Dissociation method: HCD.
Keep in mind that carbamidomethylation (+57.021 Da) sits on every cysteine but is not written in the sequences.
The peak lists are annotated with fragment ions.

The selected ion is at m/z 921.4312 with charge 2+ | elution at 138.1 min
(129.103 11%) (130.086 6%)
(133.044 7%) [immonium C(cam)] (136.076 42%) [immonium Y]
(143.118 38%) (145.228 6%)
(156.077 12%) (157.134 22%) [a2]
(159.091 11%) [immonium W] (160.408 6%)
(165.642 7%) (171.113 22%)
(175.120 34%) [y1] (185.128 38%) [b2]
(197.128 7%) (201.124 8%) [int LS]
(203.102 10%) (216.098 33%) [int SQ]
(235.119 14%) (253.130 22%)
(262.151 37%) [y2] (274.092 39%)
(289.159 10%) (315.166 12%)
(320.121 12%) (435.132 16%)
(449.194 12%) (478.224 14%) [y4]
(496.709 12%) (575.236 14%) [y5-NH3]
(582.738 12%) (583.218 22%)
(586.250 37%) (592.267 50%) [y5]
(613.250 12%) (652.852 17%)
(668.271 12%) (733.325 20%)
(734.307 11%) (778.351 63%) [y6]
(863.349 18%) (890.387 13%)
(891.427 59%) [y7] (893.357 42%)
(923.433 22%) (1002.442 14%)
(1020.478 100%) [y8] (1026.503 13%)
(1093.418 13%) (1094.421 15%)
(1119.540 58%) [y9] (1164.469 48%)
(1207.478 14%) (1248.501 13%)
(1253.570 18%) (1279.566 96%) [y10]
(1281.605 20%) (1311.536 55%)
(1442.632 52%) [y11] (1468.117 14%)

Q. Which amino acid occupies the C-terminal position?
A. Residue: arginine (R).

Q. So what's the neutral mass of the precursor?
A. 1840.848 Da = 2 × (m/z − 1.00728).

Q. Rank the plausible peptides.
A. ALSQYCVELWNTDSR (near certain, 99%)
Likely also present: GLAYCETHYNQLFGDVCFHCNR, 3+, precursor 921.06. Ions: b2 171.113, y2 289.159, y3 449.194, y4 586.250, y9 1164.469, y10 1311.536